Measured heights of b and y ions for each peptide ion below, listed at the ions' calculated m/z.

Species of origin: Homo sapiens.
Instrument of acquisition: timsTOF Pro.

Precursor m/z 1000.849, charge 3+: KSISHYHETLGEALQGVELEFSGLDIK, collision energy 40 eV
375.224 85 y3
545.329 65 y5
598.807 78 b10^2
632.361 47 y6
716.373 32 b6
717.877 75 y13^2
727.357 61 b13^2
779.430 35 y7
783.899 86 b14^2
809.938 81 y15^2
847.928 59 b15^2
853.432 68 b7
876.439 62 b16^2
908.472 62 y8
925.973 47 b17^2
982.474 28 b8
990.495 57 b18^2
1021.556 49 y9
1047.037 100 b19^2
1150.599 76 y10
1185.092 38 b21^2
1196.606 43 b10
1228.608 65 b22^2
1249.667 70 y11
1257.119 6 b23^2
1306.689 53 y12

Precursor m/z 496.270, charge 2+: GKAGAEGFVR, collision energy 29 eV
607.320 53 y5
678.357 99 y6
718.352 63 b8
735.378 88 y7
806.416 100 y8
817.420 66 b9

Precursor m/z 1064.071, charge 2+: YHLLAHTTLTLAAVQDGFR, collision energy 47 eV
301.130 45 b2
322.187 13 y2
379.209 100 y3
414.214 43 b3
527.298 30 b4
598.335 51 b5
622.294 46 y5
735.394 33 b6
836.441 42 b7
937.489 5 b8
1392.748 33 y13
1505.848 5 b14

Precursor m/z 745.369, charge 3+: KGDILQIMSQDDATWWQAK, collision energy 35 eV
301.151 82 b3
384.734 97 b7^2
414.235 60 b4
493.771 73 b9^2
527.319 79 b5
532.288 87 y4
655.377 61 b6
668.302 90 y11^2
718.367 64 y5
733.822 70 y12^2
758.869 68 b14^2
768.461 84 b7
819.415 56 y6
851.909 84 b15^2
890.452 100 y7
899.502 36 b8
944.949 61 b16^2
986.534 48 b9
1005.479 7 y8
1044.496 7 b18^2
1114.593 32 b10
1120.506 28 y9
1335.596 39 y11
1516.731 43 b14

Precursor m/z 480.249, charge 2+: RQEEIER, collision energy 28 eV
304.162 54 y2
414.210 28 b3
417.246 66 y3
543.252 100 b4
546.288 53 y4
656.336 62 b5
675.331 13 y5
785.379 37 b6
803.389 17 y6

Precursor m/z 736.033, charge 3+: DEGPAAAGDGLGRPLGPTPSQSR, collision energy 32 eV
470.188 64 b5
541.225 40 b6
574.294 20 y5
584.273 87 b13^2
598.331 100 y11^2
612.262 57 b7
626.841 61 y12^2
711.894 86 y14^2
769.408 63 y15^2
772.395 57 y7
797.918 65 y16^2
829.416 44 y8
833.437 79 y17^2
868.956 90 y18^2
981.511 55 y21^2
1039.553 14 y10
1167.539 77 b13
1195.654 52 y11

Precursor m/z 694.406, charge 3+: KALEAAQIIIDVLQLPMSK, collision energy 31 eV
365.185 57 y3
413.245 98 b8^2
462.238 70 y4
469.787 88 b9^2
513.303 54 b5
575.322 53 y5
583.843 82 b11^2
584.340 60 b6
633.377 74 b12^2
689.919 80 b13^2
703.381 88 y6
712.399 70 b7
816.465 16 y7
825.483 75 b8
915.533 45 y8
938.567 100 b9
1030.560 47 y9
1143.644 79 y10
1166.678 24 b11
1256.728 43 y11

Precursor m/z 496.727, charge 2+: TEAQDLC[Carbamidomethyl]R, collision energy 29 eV
448.234 85 y3
563.261 78 y4
691.319 81 y5
762.356 100 y6
891.399 35 y7

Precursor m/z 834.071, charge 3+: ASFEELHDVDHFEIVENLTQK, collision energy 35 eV
376.219 62 y3
564.230 55 b5
640.781 70 b11^2
714.315 49 b12^2
736.873 79 y12^2
778.836 69 b13^2
814.373 66 b7
831.457 100 y7
835.378 68 b14^2
884.912 66 b15^2
912.450 69 y15^2
944.541 52 y8
1073.584 35 y9
1098.034 85 y18^2
1171.569 53 y19^2
1220.652 35 y10

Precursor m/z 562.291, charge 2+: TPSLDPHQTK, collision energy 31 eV
248.160 69 y2
376.219 50 y3
399.224 79 b4
513.278 56 y4
514.251 100 b5
610.331 59 y5
611.304 45 b6
725.358 31 y6
748.362 40 b7
838.442 44 y7
876.421 20 b8
925.474 53 y8
1022.527 34 y9

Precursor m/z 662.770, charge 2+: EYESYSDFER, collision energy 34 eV
422.156 47 b3
451.230 69 y3
653.289 100 y5
816.352 23 y6
903.384 42 y7
1032.427 55 y8
1195.490 41 y9